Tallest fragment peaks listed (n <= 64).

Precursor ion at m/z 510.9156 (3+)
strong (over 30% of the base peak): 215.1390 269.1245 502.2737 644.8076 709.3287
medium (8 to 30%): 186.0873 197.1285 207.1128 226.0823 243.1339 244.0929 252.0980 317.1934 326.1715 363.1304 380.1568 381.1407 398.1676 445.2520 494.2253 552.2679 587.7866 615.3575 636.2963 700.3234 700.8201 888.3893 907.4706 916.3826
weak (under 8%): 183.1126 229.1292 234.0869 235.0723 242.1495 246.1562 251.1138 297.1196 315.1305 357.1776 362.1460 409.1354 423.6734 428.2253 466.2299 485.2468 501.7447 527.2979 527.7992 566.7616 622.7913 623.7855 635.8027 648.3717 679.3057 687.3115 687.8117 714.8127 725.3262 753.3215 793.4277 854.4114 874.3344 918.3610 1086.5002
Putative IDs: unassigned
Precursor neutral mass: 1529.725 Da

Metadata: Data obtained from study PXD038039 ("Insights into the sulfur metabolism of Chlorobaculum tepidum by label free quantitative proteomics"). Organism(s): Chlorobaculum tepidum TLS. Sample conditions: material: whole cell lysate; time: 40 hours post incubation. Digested with trypsin. Ion dissociation was performed by HCD.